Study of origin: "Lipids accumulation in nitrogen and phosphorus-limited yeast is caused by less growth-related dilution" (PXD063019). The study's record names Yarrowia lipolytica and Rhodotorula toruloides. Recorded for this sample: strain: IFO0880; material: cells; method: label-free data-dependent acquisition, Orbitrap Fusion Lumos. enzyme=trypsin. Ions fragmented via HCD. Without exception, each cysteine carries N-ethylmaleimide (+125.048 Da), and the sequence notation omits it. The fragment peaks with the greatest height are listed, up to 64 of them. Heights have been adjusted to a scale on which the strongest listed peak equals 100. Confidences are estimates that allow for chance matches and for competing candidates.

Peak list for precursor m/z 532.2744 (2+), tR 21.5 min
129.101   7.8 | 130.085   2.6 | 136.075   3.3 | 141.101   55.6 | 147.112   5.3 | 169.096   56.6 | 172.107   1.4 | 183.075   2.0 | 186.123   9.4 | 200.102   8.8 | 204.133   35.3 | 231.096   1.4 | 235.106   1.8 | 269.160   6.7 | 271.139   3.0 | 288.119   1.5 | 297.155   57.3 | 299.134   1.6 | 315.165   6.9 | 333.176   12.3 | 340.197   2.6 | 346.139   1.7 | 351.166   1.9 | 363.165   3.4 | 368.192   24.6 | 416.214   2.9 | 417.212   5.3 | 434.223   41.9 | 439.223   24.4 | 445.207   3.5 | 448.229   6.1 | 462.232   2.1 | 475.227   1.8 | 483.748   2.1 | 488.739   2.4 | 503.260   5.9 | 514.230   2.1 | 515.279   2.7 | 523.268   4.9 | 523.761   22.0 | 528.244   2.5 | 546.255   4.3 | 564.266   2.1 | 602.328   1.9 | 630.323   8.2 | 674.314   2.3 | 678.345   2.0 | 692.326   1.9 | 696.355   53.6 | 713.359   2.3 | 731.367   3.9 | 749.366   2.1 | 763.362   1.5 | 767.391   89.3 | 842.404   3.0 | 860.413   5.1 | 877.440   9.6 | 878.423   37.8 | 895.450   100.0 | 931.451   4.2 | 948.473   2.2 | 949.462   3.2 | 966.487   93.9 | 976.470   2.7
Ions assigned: 129.101 y1-H2O | 130.085 y1-NH3 | 136.075 Y immonium | 141.101 a2 | 147.112 y1 | 169.096 b2 | 172.107 int(AQ-CO) | 186.123 y2-H2O | 200.102 int(AQ) | 204.133 y2 | 231.096 int(TE) | 235.106 int(AY) | 269.160 a3 | 271.139 int(AQA) | 288.119 int(TEG) | 297.155 b3 | 315.165 y3-H2O | 333.176 y3 | 340.197 a4 | 351.166 b4-NH3 | 363.165 int(QAY) | 368.192 b4 | 416.214 y4-H2O | 434.223 y4 | 439.223 y8-H2O++ | 448.229 y8++ | 462.232 int(QAYV) | 483.748 y9++ | 514.230 b5-NH3 | 515.279 y5-H2O | 523.268 parent-H2O++ | 523.761 parent-NH3++ | 602.328 a6 | 630.323 b6 | 678.345 y6-H2O | 696.355 y6 | 713.359 b7-H2O | 731.367 b7 | 767.391 y7 | 842.404 b8-H2O | 860.413 b8 | 877.440 y8-H2O | 878.423 y8-NH3 | 895.450 y8 | 948.473 y9-H2O | 949.462 y9-NH3 | 966.487 y9
Possible sequences:
1. PAQAYVTEGK (0.99)
Mods: none | Theoretical neutral mass: 1062.5346 Da | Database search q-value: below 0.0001 | Measured neutral mass: 1062.534 Da | Residues the ladder does not order: Y5-V6